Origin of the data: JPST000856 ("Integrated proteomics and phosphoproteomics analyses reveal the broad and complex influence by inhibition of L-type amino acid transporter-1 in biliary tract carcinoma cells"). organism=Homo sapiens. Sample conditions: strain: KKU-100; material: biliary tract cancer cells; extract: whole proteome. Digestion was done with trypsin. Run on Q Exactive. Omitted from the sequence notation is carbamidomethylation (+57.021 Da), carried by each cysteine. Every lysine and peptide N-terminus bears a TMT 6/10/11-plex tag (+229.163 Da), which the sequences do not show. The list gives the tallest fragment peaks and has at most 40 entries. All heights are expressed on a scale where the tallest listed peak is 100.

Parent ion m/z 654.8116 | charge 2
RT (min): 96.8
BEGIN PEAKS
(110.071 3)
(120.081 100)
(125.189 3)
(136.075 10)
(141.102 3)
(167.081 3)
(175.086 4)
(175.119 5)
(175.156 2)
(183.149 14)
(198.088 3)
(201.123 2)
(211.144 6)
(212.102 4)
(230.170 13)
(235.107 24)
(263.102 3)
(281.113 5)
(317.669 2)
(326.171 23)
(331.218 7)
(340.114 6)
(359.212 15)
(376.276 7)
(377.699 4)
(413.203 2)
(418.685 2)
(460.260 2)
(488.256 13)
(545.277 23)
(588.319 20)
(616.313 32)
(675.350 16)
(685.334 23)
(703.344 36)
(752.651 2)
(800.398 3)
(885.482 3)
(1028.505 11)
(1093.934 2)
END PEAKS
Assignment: EEGASPLDFD [99%]
Mods: only the fixed ones; Molecular formula: C54[13C]4H86N11[15N]O22; Share of listed intensity explained: 79%; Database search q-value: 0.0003; Observed mass: 1307.609 Da
Fragment ions:
281.113,y2
359.212,b1
488.256,b2
545.277,b3
616.313,b4
703.344,b5
800.398,b6
1028.505,b8
263.102,y2-18
685.334,b5-18
331.218,a1
460.260,a2
588.319,a4
675.350,a5
183.149,internal PL-28
211.144,internal PL
326.171,internal PLD
413.203,internal SPLD
120.081,Imm-F
230.170,cleaved tag